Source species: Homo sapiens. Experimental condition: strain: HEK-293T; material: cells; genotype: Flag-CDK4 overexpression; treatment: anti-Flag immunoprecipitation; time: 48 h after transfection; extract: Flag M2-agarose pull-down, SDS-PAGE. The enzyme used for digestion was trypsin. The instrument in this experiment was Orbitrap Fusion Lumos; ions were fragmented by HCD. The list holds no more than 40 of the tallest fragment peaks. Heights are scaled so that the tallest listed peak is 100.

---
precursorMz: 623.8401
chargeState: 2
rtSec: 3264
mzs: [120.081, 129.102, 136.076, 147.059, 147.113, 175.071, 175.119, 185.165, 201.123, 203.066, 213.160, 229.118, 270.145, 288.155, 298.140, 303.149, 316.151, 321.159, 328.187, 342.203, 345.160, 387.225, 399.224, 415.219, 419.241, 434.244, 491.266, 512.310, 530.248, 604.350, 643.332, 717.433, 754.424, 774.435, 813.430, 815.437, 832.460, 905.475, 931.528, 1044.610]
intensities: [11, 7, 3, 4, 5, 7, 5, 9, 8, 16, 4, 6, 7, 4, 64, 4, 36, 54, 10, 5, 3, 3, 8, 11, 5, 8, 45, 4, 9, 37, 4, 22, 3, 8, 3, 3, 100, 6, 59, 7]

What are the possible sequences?
DSLVDIIGIC(+71.04)K
Conf.: strong

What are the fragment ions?
y(1)-H2O 129.102, y(1) 147.113, a(2) 175.071, internal-LV-CO 185.165, internal-SL 201.123, b(2) 203.066, internal-LV 213.160, internal-DI 229.118, a(3) 288.155, b(3)-H2O 298.140, y(2)-H2O 303.149, b(3) 316.151, y(2) 321.159, internal-LVD 328.187, internal-DII 342.203, internal-GIC(+71.04) 345.160, a(4) 387.225, internal-DIIG 399.224, b(4) 415.219, y(3) 434.244, y(4) 491.266, b(5) 530.248, y(5) 604.350, b(6) 643.332, y(6) 717.433, b(8) 813.430, y(7)-NH3 815.437, y(7) 832.460, y(8) 931.528, y(9) 1044.610

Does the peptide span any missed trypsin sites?
No missed cleavages.

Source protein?
Replication protein A 70 kDa DNA-binding subunit (RPA1, P27694), residues 314 to 324.